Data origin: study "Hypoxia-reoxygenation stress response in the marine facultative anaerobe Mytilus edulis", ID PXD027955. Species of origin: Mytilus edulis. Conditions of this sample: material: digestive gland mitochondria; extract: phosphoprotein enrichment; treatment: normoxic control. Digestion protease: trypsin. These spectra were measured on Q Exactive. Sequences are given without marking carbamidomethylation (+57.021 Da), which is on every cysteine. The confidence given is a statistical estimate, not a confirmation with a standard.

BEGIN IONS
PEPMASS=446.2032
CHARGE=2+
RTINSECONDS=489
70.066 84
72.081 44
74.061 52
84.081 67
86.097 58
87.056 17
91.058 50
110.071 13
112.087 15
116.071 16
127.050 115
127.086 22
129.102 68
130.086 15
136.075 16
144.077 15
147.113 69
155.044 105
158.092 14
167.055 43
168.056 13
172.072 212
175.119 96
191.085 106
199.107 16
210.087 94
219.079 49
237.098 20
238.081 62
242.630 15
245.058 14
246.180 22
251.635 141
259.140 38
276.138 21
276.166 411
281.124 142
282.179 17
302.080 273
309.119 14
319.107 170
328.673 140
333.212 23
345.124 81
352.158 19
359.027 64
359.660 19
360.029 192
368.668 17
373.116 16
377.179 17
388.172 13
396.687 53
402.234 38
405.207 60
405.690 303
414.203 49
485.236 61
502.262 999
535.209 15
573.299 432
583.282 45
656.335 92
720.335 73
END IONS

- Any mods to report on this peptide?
  Yes. The peptide carries the following: oxidation on M3.

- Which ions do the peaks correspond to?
  175.119 y1 | 276.166 y2 | 405.207 y3 | 502.262 y4 | 251.635 y4^2 | 573.299 y5 | 720.335 y6 | 172.072 b2 | 319.107 b3 | 158.092 y1-NH3 | 259.140 y2-NH3 | 485.236 y4-NH3 | 242.630 y4-H2O^2 | 656.335 y6-CH4SO | 352.158 y6-NH3^2 | 155.044 b2-NH3 | 302.080 b3-NH3 | 373.116 b4-NH3 | 144.077 a2 | 414.203 precursor-CH4SO^2 | 191.085 M[Oxidation]A-CO internal | 219.079 M[Oxidation]A internal | 70.066 imm(P) | 74.061 imm(T) | 87.056 imm(N) | 112.087 imm(R-NH3)

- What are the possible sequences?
  1) GNM[Oxidation]APETR: almost certain

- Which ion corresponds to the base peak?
  Peak m/z 502.262 -> y4: the last 4 residues (PETR), charge 1+.

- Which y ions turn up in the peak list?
  y1, y2, y3, y4, y5 and y6.